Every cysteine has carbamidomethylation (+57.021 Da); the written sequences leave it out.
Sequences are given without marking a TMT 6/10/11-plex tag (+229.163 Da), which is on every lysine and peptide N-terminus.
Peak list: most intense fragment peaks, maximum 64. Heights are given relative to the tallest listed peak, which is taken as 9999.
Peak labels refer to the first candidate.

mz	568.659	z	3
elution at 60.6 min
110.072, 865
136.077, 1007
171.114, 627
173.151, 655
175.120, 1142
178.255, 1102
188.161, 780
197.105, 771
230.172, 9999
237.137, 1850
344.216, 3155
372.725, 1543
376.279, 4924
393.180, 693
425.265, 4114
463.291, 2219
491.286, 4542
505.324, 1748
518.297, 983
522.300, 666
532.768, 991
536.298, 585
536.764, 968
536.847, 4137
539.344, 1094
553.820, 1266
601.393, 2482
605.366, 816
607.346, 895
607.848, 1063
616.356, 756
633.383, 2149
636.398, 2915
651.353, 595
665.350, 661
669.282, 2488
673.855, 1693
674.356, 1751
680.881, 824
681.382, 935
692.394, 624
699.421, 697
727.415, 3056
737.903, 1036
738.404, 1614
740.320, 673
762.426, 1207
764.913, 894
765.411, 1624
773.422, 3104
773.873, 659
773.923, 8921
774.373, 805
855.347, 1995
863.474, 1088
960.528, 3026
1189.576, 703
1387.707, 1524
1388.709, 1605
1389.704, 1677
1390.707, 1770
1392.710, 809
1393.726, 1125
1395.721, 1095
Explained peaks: 376.279 y1 +K, 505.324 y2 +E, 633.383 y3 +Q, 762.426 y4 +E, 863.474 y5 +T, 960.528 y6 +P, 607.346 y8²⁺ +PR, 680.881 y9²⁺ +F, 344.216 b1 +N, 491.286 b2 +F, 372.725 b4²⁺ +PR, 536.298 b7²⁺ +PTE, 616.356 y3-NH3, 727.415 b4-NH3, 463.291 a2, 230.172 cleaved tag, 607.848 y8²⁺+i, 681.382 y9²⁺+i
Candidate sequences:
  NFPRPTEQEK: 99%
Modifications: only the fixed ones | Share of listed intensity explained: 38% | Cleavages seen: 8 of 9 | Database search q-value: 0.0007 | Protein: Molybdopterin oxidoreductase (Dhaf_4573, B8FWS6) | Protein's organism: Desulfitobacterium hafniense | Measured neutral mass: 1702.955 Da

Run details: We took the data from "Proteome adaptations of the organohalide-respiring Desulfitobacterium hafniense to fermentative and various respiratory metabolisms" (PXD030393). The sample analysed here came from Desulfitobacterium hafniense DCB-2. Cell pellets sonicated, SDS-solubilised, FASP digestion with Lys-C/trypsin, TMT10plex labelling, pooled, OFF-Gel fractionation into 12 fractions; nano RP C18 LC on Orbitrap Fusion Lumos, top-speed DDA with HCD. Sample details: strain: DCB-2; material: cells; extract: OFF-Gel peptide fraction; fraction: 07. Peptides were produced with trypsin as the protease. Instrument: Orbitrap Fusion Lumos, HCD.